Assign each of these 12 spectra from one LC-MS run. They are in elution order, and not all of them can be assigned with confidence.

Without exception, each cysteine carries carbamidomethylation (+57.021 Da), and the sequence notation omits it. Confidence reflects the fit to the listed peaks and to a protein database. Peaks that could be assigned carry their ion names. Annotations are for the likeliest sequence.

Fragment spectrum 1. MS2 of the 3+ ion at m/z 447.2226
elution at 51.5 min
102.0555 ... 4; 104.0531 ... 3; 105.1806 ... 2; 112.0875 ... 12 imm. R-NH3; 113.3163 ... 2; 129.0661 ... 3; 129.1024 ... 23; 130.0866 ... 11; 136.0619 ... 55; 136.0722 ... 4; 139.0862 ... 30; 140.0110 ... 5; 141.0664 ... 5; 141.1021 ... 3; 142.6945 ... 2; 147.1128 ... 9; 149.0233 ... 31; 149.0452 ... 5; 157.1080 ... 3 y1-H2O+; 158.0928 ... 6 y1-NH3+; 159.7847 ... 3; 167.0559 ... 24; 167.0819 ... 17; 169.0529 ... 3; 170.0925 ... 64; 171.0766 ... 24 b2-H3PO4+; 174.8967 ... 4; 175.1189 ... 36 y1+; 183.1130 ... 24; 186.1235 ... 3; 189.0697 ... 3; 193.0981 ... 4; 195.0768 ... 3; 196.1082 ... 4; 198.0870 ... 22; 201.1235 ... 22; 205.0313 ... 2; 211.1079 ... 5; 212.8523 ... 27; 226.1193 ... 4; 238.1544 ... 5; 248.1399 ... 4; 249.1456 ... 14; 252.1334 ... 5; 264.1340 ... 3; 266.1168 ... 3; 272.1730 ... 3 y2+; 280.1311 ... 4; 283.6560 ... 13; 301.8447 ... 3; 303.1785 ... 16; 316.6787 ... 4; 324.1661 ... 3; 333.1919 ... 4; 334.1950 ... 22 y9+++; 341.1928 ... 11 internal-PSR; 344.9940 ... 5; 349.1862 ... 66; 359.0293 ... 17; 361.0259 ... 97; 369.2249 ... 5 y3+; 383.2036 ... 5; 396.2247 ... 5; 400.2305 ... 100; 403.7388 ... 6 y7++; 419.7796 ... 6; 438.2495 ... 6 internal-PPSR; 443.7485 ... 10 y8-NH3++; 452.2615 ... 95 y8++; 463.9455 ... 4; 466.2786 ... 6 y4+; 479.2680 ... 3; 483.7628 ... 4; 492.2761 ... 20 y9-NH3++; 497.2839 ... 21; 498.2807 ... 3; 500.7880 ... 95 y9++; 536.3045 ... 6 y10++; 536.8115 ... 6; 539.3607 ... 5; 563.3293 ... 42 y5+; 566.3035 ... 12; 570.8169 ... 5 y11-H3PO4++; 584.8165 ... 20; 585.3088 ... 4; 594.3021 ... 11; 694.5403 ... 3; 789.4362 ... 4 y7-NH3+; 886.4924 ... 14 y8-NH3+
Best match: TS(ph)APPSRPPPPR, 0.98
Chemical formula: C55H91N18O19P
Intensity explained: 32%
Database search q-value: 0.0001
Protein match: Bridging integrator 2 (BIN2, Q9UBW5)
Position in protein: 410-421
Neutral mass: 1338.646 Da
Order not fixed by the main ion series: T1-S2, S6-R7

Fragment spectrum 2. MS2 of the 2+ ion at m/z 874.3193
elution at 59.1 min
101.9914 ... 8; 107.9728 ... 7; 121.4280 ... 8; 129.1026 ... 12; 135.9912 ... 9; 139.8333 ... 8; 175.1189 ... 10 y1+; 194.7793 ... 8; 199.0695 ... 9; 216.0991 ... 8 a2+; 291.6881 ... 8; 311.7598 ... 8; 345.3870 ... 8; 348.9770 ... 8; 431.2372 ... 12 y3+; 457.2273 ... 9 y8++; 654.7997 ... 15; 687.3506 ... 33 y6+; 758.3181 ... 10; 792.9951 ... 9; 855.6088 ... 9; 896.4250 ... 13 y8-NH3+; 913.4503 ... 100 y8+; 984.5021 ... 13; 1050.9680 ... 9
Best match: NEGS(ph)ES(ph)APEGQAQQR, 0.90
Chemical formula: C61H100N22O34P2
Intensity explained: 52%
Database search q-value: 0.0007
Protein match: Y-box-binding protein 1 (YBX1, P67809)
Position in protein: 171-185
Neutral mass: 1746.624 Da
Order not fixed by the main ion series: N1-A7, P8-E9, G10-A12

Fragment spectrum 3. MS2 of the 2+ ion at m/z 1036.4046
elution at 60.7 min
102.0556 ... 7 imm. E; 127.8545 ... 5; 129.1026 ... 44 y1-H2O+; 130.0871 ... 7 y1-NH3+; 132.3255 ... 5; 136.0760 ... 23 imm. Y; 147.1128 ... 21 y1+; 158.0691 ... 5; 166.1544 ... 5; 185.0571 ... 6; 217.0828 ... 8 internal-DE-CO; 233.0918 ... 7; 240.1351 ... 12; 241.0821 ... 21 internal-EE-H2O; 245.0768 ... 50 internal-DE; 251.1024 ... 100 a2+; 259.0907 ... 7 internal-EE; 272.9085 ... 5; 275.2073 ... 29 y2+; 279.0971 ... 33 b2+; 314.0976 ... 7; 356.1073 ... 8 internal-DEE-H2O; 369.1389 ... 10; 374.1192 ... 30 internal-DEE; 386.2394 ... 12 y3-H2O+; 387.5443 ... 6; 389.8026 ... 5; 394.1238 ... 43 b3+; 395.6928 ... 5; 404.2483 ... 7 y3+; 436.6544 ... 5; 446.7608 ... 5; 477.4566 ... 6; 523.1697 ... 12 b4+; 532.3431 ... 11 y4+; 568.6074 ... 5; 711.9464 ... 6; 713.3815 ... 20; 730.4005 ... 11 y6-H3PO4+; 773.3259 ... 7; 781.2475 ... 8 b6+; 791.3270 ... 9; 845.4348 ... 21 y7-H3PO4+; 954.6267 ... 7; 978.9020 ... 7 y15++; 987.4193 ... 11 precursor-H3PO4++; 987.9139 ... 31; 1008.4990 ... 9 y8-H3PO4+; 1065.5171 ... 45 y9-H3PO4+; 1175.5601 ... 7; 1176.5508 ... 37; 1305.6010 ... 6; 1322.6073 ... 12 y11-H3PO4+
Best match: DYDEEEQGYDS(ph)EKEKK, 0.99
Chemical formula: C83H123N20O40P
Intensity explained: 72%
Protein match: Serine/arginine-rich splicing factor 11 (SRSF11, Q05519)
Position in protein: 424-439
Neutral mass: 2070.795 Da
Order not fixed by the main ion series: Q7-E12

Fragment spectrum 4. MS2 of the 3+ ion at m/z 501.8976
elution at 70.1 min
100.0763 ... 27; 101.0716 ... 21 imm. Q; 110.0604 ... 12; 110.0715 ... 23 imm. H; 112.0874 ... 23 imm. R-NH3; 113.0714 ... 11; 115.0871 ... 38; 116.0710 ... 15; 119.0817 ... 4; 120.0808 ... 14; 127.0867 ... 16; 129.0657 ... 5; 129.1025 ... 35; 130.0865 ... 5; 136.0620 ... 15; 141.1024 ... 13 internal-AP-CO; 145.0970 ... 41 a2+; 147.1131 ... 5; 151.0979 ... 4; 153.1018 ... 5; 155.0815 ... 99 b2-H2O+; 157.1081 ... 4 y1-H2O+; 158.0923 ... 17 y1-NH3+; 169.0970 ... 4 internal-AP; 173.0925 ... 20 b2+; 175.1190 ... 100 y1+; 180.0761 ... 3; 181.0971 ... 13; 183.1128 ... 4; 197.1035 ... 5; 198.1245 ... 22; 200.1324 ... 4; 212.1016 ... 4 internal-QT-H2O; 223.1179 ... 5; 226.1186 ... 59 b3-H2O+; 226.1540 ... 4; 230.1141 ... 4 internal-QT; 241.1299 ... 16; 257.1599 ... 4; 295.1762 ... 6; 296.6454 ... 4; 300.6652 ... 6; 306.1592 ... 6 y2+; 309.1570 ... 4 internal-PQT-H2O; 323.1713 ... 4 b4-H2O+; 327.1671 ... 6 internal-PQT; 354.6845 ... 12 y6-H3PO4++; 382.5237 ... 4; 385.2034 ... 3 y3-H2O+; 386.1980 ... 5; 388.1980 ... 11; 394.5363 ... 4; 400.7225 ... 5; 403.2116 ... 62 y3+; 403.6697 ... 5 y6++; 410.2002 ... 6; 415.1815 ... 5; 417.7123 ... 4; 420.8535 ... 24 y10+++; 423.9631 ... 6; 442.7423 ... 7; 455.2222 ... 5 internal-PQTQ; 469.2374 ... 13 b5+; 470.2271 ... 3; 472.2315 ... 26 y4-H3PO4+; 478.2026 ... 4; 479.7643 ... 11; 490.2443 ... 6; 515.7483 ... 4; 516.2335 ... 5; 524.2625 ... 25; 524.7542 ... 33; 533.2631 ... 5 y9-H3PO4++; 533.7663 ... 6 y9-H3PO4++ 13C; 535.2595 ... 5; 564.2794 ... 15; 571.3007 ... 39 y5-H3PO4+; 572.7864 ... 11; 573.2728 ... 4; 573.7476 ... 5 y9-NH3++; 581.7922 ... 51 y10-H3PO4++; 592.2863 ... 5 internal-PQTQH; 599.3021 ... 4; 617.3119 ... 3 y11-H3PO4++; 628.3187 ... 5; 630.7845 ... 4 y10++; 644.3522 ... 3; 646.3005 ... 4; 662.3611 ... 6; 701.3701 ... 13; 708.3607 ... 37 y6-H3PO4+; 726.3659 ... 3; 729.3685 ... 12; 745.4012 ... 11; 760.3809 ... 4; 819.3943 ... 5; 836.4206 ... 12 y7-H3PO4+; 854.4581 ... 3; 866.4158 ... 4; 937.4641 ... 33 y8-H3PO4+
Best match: ATAPQTQHVS(ph)PMR, 0.99
Chemical formula: C59H99N20O22PS
Intensity explained: 59%
Protein match: Elongation factor 1-delta (EEF1D, P29692)
Position in protein: 124-136
Neutral mass: 1502.671 Da
Order not fixed by the main ion series: A1-T2, P4-Q5, T6-Q7, H8-S10

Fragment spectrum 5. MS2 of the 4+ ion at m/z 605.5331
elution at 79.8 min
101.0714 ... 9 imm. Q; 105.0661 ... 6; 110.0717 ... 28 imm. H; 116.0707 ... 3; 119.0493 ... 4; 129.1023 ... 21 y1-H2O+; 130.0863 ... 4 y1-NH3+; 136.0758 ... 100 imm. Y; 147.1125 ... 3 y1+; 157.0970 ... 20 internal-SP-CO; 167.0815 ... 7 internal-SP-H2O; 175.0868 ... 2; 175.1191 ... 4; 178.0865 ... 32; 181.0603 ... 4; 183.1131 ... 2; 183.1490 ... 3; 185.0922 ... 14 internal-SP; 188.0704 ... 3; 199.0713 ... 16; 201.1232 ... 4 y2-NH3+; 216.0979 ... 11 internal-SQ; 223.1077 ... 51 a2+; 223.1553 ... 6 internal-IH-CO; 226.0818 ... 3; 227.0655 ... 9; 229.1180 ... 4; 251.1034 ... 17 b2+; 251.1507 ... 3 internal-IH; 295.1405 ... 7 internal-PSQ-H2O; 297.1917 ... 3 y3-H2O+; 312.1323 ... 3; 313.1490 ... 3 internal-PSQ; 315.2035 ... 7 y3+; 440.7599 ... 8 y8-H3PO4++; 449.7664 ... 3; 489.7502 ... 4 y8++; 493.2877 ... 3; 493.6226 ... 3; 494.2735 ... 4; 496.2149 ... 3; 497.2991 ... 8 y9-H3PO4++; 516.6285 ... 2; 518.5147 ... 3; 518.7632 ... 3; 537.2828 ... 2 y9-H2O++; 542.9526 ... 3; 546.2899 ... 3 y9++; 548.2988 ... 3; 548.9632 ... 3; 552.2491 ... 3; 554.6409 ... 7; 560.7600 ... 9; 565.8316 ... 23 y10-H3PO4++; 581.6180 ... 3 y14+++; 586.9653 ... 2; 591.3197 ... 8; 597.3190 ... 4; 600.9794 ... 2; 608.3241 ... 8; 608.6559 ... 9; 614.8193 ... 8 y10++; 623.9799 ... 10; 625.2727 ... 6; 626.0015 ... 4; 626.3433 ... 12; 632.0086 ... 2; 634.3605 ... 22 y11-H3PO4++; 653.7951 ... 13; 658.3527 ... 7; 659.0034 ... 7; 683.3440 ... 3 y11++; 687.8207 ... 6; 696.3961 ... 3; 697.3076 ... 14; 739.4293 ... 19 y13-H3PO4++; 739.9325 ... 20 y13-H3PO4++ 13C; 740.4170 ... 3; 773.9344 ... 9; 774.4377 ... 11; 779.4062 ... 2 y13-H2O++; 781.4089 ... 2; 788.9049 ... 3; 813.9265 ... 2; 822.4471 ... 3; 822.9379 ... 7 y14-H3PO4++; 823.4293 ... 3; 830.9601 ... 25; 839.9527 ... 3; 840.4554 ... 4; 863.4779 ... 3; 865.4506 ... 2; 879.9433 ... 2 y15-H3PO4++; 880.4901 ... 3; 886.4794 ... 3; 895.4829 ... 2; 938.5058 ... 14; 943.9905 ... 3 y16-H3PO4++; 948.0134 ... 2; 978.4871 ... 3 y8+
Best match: YSPSQNS(ph)PIHHIPSRRS(ph)PAK, 0.80; YSPSQNS(ph)PIHHIPS(ph)RRSPAK, 0.20
The doubt is over which residue is modified.
Protein match: Bcl-2-associated transcription factor 1 (BCLAF1, Q9NYF8)
Position in protein: 284-303
Neutral mass: 2418.103 Da

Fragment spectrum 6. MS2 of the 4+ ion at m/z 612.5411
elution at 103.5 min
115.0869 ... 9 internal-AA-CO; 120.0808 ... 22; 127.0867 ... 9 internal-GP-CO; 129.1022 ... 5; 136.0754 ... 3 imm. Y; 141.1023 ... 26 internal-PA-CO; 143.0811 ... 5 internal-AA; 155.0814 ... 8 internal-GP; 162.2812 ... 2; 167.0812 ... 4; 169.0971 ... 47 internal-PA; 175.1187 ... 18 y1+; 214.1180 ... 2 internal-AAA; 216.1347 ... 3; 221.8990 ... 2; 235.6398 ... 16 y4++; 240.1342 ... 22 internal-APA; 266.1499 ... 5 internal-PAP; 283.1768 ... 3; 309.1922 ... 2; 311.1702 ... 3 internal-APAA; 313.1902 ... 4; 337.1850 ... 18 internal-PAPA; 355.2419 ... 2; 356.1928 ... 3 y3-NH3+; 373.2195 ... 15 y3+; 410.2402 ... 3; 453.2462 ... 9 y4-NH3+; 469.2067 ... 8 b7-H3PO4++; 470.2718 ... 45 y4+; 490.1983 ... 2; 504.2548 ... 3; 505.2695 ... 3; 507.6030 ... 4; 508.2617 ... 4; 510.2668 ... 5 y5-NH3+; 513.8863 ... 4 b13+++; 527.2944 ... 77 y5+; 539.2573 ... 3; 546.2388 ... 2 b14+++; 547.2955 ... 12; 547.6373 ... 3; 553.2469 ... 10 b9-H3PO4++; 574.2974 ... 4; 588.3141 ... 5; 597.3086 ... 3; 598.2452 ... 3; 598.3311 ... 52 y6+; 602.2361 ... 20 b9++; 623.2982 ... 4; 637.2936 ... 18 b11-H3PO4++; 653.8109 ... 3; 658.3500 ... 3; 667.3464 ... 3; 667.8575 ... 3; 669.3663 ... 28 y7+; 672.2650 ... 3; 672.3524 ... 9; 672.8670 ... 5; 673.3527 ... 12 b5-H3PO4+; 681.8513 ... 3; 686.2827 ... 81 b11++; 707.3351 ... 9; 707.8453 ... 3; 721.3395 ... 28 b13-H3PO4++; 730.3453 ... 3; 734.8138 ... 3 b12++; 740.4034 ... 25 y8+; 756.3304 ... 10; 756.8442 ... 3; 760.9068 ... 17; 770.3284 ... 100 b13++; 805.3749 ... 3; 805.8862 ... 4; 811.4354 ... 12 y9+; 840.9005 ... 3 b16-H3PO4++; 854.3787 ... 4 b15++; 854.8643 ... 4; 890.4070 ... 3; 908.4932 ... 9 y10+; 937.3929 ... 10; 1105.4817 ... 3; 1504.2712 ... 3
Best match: YRQRS(ph)PS(ph)PAPAPAPAAAAGPPTR, 0.99
Chemical formula: C100H161N33O35P2
Intensity explained: 79%
Protein match: Splicing factor, arginine/serine-rich 19 (SCAF1, Q9H7N4)
Position in protein: 494-516
Neutral mass: 2446.135 Da
Order not fixed by the main ion series: Y1-A9, P10-A11, P21-T22

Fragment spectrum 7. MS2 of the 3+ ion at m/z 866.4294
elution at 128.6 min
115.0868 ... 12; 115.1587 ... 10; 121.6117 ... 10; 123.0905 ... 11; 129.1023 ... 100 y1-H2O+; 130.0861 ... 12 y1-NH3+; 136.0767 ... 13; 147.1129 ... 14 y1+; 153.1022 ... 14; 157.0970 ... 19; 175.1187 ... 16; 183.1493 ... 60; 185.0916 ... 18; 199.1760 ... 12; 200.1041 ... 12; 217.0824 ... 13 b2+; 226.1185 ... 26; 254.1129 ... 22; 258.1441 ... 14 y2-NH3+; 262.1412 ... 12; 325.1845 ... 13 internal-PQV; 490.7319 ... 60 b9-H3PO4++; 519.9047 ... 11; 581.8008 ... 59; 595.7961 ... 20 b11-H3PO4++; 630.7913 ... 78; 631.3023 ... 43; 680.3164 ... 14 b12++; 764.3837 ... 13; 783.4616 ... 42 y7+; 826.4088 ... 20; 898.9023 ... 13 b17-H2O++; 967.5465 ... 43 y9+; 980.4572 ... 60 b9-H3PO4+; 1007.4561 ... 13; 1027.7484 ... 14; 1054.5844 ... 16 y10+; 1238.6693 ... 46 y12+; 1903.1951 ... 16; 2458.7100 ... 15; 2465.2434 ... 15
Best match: TDSQSVRHS(ph)PIAPSSPSPQVLAQK, 0.55; TDS(ph)QSVRHSPIAPSSPSPQVLAQK, 0.20; TDSQS(ph)VRHSPIAPSSPSPQVLAQK, 0.10
The doubt is over which residue is modified.
Protein match: Inner centromere protein (INCENP, Q9NQS7)
Position in protein: 298-321
Neutral mass: 2596.266 Da

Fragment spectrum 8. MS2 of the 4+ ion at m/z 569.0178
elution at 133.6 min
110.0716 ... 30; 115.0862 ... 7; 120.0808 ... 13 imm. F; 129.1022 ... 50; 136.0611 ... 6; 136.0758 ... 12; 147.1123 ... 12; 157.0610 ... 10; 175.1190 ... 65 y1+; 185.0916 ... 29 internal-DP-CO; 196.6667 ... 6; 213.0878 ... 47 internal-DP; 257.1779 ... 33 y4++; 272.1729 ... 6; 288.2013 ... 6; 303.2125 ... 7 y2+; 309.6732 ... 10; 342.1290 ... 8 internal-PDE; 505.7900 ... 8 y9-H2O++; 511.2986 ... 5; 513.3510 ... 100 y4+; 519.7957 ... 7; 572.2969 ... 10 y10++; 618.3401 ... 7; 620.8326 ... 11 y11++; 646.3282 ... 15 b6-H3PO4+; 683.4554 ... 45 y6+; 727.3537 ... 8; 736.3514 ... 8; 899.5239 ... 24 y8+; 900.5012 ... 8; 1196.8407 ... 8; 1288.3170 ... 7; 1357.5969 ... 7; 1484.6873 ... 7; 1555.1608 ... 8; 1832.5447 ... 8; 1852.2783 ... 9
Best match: VSRSS(ph)FSSDPDESEGIPLKR, 0.30; VSRS(ph)SFSSDPDESEGIPLKR, 0.25; VS(ph)RSSFSSDPDESEGIPLKR, 0.25
The doubt is over which residue is modified.
Neutral mass: 2272.042 Da

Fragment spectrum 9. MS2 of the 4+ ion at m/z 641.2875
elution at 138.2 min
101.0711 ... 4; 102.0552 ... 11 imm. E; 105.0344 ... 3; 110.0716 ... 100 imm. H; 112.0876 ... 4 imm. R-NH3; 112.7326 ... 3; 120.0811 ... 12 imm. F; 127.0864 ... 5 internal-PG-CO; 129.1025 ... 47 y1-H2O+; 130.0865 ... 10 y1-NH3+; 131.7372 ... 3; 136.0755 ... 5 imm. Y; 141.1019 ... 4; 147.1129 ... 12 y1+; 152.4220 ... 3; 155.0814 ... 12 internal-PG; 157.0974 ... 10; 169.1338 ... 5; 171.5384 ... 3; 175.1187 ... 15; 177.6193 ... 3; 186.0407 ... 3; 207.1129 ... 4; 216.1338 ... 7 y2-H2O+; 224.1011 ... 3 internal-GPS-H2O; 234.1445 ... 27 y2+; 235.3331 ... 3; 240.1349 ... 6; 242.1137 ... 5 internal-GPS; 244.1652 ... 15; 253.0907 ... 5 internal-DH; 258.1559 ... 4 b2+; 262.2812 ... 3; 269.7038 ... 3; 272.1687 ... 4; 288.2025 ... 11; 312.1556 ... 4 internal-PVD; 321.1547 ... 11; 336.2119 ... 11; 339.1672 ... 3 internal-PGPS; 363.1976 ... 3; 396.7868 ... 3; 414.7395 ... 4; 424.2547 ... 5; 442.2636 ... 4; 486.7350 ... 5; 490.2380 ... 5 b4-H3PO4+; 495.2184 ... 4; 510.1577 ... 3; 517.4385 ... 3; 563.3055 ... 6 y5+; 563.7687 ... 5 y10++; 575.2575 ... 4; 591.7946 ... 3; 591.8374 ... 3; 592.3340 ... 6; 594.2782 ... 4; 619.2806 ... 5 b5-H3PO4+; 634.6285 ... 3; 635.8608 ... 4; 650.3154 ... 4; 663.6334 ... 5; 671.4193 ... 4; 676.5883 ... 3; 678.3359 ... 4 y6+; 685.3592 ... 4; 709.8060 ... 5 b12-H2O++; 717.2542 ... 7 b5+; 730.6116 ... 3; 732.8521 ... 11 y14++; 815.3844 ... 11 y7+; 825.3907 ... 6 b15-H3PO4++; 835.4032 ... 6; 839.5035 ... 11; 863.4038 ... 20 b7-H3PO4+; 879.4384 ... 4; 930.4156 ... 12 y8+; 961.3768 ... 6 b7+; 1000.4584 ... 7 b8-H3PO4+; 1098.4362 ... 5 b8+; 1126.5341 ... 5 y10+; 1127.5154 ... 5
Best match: RTS(ph)YEPFHPGPSPVDHDSLESK, 0.95; RT(ph)SYEPFHPGPSPVDHDSLESK, 0.05
The doubt is over which residue is modified.
Chemical formula: C109H161N30O40P
Intensity explained: 62%
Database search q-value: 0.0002
Protein match: Nuclear receptor corepressor 1 (NCOR1, O75376)
Position in protein: 86-107
Neutral mass: 2561.121 Da
Order not fixed by the main ion series: R1-T2, S3-E5, P6-F7, P9-S12, P13-V14, S18-E20

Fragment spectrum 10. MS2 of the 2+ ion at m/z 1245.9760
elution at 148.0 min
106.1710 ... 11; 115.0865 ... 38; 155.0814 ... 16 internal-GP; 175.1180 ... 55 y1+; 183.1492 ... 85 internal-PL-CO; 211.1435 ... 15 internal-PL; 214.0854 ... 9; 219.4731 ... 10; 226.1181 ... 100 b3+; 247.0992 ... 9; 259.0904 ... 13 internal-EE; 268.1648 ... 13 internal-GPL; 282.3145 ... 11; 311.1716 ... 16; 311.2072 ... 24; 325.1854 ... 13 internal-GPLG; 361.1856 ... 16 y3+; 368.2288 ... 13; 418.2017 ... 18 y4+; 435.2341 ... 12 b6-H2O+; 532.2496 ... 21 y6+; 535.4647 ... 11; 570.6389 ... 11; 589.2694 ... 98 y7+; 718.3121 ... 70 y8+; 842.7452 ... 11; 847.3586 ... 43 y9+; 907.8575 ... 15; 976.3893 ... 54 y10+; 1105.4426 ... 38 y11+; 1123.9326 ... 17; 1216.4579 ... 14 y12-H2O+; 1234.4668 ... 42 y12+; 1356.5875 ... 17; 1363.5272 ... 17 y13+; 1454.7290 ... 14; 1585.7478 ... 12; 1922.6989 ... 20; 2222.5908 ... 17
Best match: AGPLGGSS(ph)YEEEEEEEEGGGGGER, 0.60; AGPLGGS(ph)SYEEEEEEEEGGGGGER, 0.35
The doubt is over which residue is modified.
Protein match: Nectin-1 (NECTIN1, Q15223)
Position in protein: 428-451
Neutral mass: 2489.937 Da

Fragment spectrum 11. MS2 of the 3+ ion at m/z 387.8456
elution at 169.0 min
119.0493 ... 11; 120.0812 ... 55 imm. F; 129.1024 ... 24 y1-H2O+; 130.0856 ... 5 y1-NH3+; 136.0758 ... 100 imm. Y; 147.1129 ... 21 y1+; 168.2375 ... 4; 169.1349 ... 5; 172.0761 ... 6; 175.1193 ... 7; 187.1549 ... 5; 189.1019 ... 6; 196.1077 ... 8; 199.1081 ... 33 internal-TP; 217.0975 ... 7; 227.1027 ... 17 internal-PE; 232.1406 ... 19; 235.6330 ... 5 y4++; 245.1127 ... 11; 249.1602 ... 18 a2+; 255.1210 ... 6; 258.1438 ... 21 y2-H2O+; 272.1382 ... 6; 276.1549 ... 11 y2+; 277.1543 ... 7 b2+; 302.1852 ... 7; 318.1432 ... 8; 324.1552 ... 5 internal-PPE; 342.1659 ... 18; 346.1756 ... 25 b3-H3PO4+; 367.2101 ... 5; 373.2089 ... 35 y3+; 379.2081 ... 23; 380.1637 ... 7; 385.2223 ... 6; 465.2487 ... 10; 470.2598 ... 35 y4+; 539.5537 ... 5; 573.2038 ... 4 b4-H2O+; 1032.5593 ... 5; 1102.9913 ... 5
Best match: YLS(ph)FTPPEK, 0.70; YLSFT(ph)PPEK, 0.25
The doubt is over which residue is modified.
Protein match: Serine/threonine-protein kinase PAK 2 (PAK2, Q13177)
Position in protein: 139-147
Neutral mass: 1160.515 Da

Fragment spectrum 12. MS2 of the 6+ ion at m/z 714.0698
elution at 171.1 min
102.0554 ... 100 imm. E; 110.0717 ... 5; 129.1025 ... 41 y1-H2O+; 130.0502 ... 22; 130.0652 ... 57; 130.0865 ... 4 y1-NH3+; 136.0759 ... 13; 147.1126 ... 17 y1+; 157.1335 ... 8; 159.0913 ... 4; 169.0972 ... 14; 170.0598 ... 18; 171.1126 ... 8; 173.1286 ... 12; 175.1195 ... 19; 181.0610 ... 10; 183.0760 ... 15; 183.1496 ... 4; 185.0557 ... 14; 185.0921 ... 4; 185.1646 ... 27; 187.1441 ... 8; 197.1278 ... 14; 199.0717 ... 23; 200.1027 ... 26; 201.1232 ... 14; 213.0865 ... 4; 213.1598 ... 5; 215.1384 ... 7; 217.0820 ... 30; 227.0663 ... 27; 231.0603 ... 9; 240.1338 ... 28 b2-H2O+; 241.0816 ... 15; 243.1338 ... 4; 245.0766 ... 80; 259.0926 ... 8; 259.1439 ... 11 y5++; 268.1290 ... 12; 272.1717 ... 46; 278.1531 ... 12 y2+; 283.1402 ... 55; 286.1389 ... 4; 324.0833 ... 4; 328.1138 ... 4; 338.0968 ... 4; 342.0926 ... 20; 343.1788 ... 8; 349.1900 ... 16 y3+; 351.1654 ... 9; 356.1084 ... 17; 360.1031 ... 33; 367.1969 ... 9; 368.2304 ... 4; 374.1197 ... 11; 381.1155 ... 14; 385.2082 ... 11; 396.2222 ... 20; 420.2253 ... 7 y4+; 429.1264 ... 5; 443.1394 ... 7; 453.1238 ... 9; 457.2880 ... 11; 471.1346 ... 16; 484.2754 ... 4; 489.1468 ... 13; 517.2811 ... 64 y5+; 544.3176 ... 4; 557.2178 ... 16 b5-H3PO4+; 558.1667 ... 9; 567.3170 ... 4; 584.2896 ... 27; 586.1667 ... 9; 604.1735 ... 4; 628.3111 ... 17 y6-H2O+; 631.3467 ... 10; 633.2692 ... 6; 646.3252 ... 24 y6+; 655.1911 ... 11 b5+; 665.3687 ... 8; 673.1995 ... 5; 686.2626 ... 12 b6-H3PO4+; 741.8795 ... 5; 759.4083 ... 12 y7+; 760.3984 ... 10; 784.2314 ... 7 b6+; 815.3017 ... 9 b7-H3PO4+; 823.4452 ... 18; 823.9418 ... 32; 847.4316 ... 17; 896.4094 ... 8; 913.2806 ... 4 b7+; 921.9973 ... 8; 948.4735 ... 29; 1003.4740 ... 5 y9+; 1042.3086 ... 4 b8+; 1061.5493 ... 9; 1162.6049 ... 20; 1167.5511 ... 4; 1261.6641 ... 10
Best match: KEDS(ph)DEEEDDDS(ph)EEDEEDDEDEDEDEDEIEPAAMK, 0.90
Chemical formula: C158H233N37O96P2S
Intensity explained: 27%
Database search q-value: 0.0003
Protein match: Nucleolin (NCL, P19338)
Position in protein: 142-176
Neutral mass: 4278.375 Da
Order not fixed by the main ion series: K1-D5, D9-E26, D27-E28

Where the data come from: The sample derives from Homo sapiens. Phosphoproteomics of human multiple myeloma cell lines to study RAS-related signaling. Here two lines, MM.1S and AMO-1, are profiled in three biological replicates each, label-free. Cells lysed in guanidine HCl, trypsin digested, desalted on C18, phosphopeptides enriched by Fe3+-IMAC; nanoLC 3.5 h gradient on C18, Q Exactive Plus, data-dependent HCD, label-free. Experimental condition: health: multiple myeloma; strain: MM.1S; extract: phosphopeptide enrichment (Fe3+-IMAC). The peptides come from proteins digested with trypsin. The spectra come from Q Exactive Plus, and fragmentation was by HCD.